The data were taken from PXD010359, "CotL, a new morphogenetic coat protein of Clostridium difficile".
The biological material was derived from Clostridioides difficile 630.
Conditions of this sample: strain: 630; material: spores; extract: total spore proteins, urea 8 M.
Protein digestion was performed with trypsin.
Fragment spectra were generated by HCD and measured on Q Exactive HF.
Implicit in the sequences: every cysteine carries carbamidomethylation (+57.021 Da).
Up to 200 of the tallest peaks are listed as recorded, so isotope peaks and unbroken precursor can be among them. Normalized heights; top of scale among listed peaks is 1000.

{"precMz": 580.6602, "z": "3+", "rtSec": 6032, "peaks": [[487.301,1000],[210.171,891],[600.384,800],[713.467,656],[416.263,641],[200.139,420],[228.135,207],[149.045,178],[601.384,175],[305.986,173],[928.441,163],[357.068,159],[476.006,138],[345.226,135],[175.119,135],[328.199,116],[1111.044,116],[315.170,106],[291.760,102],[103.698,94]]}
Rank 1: NLSGVAAEADVLIAAIGR
Confidence: high, 99%
Modifications: none
Chemical formula: C75H130N22O25
Calculated mass: 1738.9577 Da
Taxon: Clostridioides difficile
Order taken from the database: N1-L2, G4-D10, I16-G17
Annotation:
175.12 → y1
345.23 → y3
416.26 → y4
487.30 → y5
600.38 → y6
713.47 → y7
228.14 → b2
315.17 → b3
928.44 → b10
328.20 → y3-NH3
200.14 → a2
601.38 → y6 iso1